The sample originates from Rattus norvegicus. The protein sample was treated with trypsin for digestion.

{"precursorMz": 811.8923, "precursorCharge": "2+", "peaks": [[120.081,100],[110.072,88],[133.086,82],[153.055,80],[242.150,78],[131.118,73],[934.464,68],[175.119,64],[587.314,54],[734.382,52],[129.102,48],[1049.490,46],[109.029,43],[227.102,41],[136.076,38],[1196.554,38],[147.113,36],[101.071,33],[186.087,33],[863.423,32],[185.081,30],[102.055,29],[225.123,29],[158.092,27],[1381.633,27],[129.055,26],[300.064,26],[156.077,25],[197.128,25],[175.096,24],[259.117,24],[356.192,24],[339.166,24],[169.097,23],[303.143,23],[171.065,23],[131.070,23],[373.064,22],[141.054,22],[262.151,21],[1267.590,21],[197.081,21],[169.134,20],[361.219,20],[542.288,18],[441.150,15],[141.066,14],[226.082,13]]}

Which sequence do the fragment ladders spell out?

Precursor m/z = 811.8923, charge = 2+, neutral mass = 1621.770 Da.

y ions read from the C-terminal end; the starting point is water plus a proton (19.018):
y1 175.119: +156.101 = R
y2 262.151: +87.032 = S
y3 361.219: +99.068 = V
y5 587.314: +226.095 = a gap consistent with E + P
y6 734.382: +147.068 = F
y7 863.423: +129.041 = E
y8 934.464: +71.041 = A
y9 1049.490: +115.026 = D
y10 1196.554: +147.064 = F
y11 1267.590: +71.036 = A
y12 1381.633: +114.043 = N
Between the last y ion and the whole peptide (MH+): 241.14 = a gap consistent with L/I + Q

The b-ion series, read from the N-terminus, with a start of 1.007 (one proton):
b2 242.150: +241.143 = a gap consistent with L/I + Q
b3 356.192: +114.042 = N

Sequence with mass gaps: {241.143}NAFDAEF{226.095}VSR.

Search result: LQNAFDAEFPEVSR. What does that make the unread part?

Gap 241.143 -> LQ (241.143)
Gap 226.095 -> PE (226.095)
Its calculated mass is 1621.774 Da, and the precursor gives 1621.770.

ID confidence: very high
Assigned peaks:
101.071 → immonium Q
102.055 → immonium E
120.081 → immonium F
158.092 → y1-NH3
175.119 → y1
186.087 → int NA
225.123 → b2-NH3
227.102 → int PE
242.150 → b2
262.151 → y2
339.166 → b3-NH3
356.192 → b3
361.219 → y3
587.314 → y5
734.382 → y6
863.423 → y7
934.464 → y8
1049.490 → y9
1196.554 → y10
1267.590 → y11
1381.633 → y12